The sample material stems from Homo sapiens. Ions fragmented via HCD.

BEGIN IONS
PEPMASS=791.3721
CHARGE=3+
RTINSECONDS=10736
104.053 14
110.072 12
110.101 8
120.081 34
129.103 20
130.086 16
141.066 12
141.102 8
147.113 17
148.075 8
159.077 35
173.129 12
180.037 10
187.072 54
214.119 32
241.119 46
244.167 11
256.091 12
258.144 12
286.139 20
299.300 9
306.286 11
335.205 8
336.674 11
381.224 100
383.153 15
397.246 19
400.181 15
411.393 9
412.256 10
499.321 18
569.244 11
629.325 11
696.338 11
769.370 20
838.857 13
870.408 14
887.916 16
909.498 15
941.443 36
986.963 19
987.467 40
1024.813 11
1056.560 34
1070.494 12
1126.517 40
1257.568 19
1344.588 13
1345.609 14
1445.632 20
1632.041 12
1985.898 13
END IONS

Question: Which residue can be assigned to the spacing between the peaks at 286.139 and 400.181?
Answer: The residue mass of asparagine (N) is 114.043, which matches the gap of 114.042.

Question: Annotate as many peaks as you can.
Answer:
immonium M: 104.053
immonium H: 110.072
y1-H2O+: 129.103
y1-NH3+: 130.086
y1+: 147.113
a2+: 159.077
b2+: 187.072
internal VN: 214.119
a3+: 258.144
b3+: 286.139
y3+: 381.224
b4-NH3+: 383.153
internal PTVV: 397.246
b4+: 400.181
y6+: 769.370
y7+: 870.408
y16++: 887.916
y8+: 941.443
y18++: 986.963
y18++ M+1: 987.467
y10+: 1126.517
y11+: 1257.568
y12+: 1344.588
y13+: 1445.632

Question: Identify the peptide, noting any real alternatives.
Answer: N[+0.9840]AVNPTVVMTSMGQATWSDPHK (0.99)

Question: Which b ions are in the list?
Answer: b2, b3 and b4.